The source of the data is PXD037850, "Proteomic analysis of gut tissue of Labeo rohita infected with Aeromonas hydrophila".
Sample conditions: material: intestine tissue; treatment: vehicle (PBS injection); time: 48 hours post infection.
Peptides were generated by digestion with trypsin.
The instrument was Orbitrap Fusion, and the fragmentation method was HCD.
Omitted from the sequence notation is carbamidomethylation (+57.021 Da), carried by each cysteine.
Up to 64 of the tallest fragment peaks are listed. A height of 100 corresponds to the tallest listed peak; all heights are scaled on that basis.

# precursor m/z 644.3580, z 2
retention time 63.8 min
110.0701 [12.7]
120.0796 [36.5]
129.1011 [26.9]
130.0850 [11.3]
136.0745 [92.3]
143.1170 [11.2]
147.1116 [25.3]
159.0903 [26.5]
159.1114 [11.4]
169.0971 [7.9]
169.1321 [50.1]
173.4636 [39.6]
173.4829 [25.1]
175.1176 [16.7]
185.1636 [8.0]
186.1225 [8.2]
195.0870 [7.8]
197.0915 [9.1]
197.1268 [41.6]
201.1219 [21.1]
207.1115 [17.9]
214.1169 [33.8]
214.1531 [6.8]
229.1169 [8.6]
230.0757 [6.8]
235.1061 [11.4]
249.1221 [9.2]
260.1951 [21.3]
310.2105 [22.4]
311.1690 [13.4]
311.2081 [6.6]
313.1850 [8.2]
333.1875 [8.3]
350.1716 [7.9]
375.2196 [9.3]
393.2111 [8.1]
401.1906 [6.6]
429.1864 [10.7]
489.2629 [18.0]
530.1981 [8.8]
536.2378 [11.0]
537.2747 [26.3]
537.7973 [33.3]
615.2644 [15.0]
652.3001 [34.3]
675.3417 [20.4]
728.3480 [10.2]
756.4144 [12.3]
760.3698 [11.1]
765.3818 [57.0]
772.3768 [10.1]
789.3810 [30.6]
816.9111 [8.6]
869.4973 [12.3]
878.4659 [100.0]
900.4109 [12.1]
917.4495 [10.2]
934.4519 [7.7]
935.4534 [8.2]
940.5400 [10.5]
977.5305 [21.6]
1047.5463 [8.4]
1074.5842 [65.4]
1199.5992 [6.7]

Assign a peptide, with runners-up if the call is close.
VNPVLLDYAQR [99%]

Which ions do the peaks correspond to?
[(878.47, "y7"), (136.07, "imm Y"), (1074.58, "y9"), (765.38, "y6"), (169.13, "int. PV-CO"), (197.13, "int. PV"), (652.30, "y5"), (214.12, "b2"), (537.80, "y9²⁺"), (537.27, "y4"), (310.21, "int. PVL"), (977.53, "y8"), (201.12, "int. LD-CO"), (175.12, "y1"), (311.17, "b3"), (197.09, "b2-NH3"), (229.12, "int. LD"), (186.12, "a2"), (393.21, "b4-NH3")]
Probable co-eluting peptide: YAGHWLGDNGANWNDIK/3 at m/z 644.30, with y1 147.11, b2 235.11, y2 260.20, y3 375.22, b4 429.19, y4 489.26, b5 615.26, y5 675.34, b6 728.35, y6 789.38